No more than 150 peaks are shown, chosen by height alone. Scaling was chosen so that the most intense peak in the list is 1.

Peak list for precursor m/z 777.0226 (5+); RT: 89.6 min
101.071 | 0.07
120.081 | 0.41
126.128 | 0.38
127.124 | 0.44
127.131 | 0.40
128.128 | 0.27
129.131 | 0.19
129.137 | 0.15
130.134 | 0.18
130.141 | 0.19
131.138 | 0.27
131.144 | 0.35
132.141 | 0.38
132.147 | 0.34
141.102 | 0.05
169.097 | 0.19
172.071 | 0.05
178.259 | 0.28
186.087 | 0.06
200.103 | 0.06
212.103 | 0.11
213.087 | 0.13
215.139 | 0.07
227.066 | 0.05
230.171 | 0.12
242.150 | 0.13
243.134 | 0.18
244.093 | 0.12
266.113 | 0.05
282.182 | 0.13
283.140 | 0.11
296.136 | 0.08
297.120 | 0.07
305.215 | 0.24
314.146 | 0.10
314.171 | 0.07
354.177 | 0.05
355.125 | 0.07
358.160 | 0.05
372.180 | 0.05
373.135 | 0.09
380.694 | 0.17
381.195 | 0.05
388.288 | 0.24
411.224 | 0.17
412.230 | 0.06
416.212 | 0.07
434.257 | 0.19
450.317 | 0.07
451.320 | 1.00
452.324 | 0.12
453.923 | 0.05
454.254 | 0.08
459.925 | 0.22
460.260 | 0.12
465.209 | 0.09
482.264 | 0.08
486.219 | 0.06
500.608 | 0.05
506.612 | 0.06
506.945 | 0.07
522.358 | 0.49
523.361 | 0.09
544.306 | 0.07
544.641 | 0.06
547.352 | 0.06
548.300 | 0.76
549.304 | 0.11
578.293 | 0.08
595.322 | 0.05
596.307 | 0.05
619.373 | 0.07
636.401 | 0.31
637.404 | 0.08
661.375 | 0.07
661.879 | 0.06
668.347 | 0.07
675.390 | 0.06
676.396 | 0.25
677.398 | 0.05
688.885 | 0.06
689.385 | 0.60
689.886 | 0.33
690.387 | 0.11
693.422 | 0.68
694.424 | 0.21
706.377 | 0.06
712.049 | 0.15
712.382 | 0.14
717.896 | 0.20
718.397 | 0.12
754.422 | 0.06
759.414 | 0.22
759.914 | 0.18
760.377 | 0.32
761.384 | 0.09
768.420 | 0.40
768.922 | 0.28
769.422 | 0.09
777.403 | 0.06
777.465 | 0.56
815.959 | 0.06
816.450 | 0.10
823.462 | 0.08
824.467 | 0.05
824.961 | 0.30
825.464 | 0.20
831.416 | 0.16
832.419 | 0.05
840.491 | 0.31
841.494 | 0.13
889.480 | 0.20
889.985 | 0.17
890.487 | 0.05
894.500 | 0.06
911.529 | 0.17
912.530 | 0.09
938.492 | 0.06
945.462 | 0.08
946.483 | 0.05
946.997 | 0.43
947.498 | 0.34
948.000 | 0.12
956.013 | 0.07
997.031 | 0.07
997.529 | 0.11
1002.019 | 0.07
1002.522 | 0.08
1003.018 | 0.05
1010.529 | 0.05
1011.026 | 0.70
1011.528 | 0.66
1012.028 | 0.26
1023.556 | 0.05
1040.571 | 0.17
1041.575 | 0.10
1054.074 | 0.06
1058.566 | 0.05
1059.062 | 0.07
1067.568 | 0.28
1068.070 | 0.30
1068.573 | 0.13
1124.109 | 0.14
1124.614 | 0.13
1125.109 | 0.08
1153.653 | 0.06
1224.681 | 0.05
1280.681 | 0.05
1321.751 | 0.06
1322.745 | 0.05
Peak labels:
| m/z | ion |
|---|---|
| 451.32 | y1 |
| 522.36 | y2 |
| 636.40 | y3 |
| 693.42 | y4 |
| 840.49 | y5 |
| 911.53 | y6 |
| 1040.57 | y7 |
| 1153.65 | y8 |
| 1224.68 | y9 |
| 1321.75 | y10 |
| 661.38 | y10(2+) |
| 434.26 | b1 |
| 548.30 | b2 |
| 760.38 | b4 |
| 831.42 | b5 |
| 945.46 | b6 |
| 689.39 | b7(2+) |
| 717.90 | b8(2+) |
| 768.42 | b9(2+) |
| 824.96 | b10(2+) |
| 889.48 | b11(2+) |
| 947.00 | b12(2+) |
| 1011.03 | b13(2+) |
| 1067.57 | b14(2+) |
| 1124.11 | b15(2+) |
| 1280.68 | b18(2+) |
| 619.37 | y3-NH3 |
| 676.40 | y4-NH3 |
| 823.46 | y5-NH3 |
| 894.50 | y6-NH3 |
| 759.41 | b9-H2O(2+) |
| 815.96 | b10-H2O(2+) |
| 816.45 | b10-NH3(2+) |
| 938.49 | b12-NH3(2+) |
| 1002.02 | b13-H2O(2+) |
| 1058.57 | b14-H2O(2+) |
| 1059.06 | b14-NH3(2+) |
| 141.10 | internal PA-CO |
| 169.10 | internal PA |
| 172.07 | internal GN |
| 186.09 | internal AN |
| 200.10 | internal QA |
| 212.10 | internal NP |
| 213.09 | internal PN[+0.9840] |
| 215.14 | internal TL |
| 242.15 | internal QI |
| 243.13 | internal LE |
| 244.09 | internal DQ |
| 282.18 | internal PAL |
| 283.14 | internal ANP |
| 314.15 | internal QAN |
| 314.17 | internal ALE |
| 354.18 | internal ANPA |
| 355.13 | internal EDQ-H2O |
| 358.16 | internal LED |
| 373.14 | internal EDQ |
| 411.22 | internal PALE |
| 482.26 | internal PALEA |
| 486.22 | internal LEDQ |
| 547.35 | internal NK[+304.2071] |
| 101.07 | Imm-Q |
| 120.08 | Imm-F |
| 305.22 | intact tag |
| 126.13 | reporter |
| 127.12 | reporter |
| 127.13 | reporter |
| 128.13 | reporter |
| 129.13 | reporter |
| 129.14 | reporter |
| 130.13 | reporter |
| 130.14 | reporter |
| 131.14 | reporter |
| 131.14 | reporter |
| 132.14 | reporter |
| 132.15 | reporter |
| 412.23 | internal PALE iso1 |
| 452.32 | y1 iso1 |
| 523.36 | y2 iso1 |
| 549.30 | b2 iso1 |
| 637.40 | y3 iso1 |
| 661.88 | y10(2+) iso1 |
| 677.40 | y4-NH3 iso1 |
| 689.89 | b7(2+) iso1 |
| 690.39 | b7(2+) iso2 |
| 694.42 | y4 iso1 |
| 718.40 | b8(2+) iso1 |
| 759.91 | b9-H2O(2+) iso1 |
| 761.38 | b4 iso1 |
| 768.92 | b9(2+) iso1 |
| 769.42 | b9(2+) iso2 |
| 824.47 | y5-NH3 iso1 |
| 825.46 | b10(2+) iso1 |
| 832.42 | b5 iso1 |
| 841.49 | y5 iso1 |
| 889.99 | b11(2+) iso1 |
| 890.49 | b11(2+) iso2 |
| 912.53 | y6 iso1 |
| 947.50 | b12(2+) iso1 |
| 948.00 | b12(2+) iso2 |
| 1002.52 | b13-H2O(2+) iso1 |
| 1003.02 | b13-H2O(2+) iso2 |
| 1011.53 | b13(2+) iso1 |
| 1012.03 | b13(2+) iso2 |
| 1041.58 | y7 iso1 |
| 1068.07 | b14(2+) iso1 |
| 1068.57 | b14(2+) iso2 |
| 1124.61 | b15(2+) iso1 |
| 1125.11 | b15(2+) iso2 |
| 1322.75 | y10 iso1 |
Top candidate: [+304.2071]-ENPN[+0.9840]ANK[+304.2071]GTLEDQIIQANPALEAFGNAK[+304.2071]
Conf.: 0.95
Mods: a TMTpro tag on the N-terminus, deamidation on N4, a TMTpro tag on K7 and a TMTpro tag on K28; Error: -0.6 ppm; Share of listed intensity explained: 84%; Bonds covered: 24 of 27; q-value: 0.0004; Taxon: Mus musculus; Order not shown by the fragments: P3-N4, Q16-N18

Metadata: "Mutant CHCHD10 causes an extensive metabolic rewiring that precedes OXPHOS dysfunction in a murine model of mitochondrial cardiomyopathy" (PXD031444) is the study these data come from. Species sampled: Mus musculus. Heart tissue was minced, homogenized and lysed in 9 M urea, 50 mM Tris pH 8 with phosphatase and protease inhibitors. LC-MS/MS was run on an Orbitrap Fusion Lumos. Digestion was done with trypsin. Setup: Orbitrap Fusion Lumos, HCD.